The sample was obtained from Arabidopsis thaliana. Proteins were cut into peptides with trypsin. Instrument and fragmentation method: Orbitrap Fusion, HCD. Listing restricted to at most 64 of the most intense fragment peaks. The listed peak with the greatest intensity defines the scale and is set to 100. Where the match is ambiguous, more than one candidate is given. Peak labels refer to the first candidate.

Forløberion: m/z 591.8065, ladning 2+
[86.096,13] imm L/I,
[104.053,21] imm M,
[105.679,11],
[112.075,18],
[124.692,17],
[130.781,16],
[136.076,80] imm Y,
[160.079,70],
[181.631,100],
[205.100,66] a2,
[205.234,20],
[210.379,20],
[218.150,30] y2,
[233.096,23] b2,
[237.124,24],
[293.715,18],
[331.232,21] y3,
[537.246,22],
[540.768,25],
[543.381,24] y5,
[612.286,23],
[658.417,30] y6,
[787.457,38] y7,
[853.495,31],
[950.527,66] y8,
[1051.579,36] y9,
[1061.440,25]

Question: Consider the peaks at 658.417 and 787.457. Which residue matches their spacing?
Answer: The observed gap, 129.040, agrees with the residue mass of glutamate (E), 129.043.

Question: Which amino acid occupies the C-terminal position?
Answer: Residue: lysine (K).

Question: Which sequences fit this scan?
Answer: MTYEDLVIAK - confident

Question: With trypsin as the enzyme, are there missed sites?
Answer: Zero.

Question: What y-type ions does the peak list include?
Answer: y2, y3, y5, y6, y7, y8 and y9.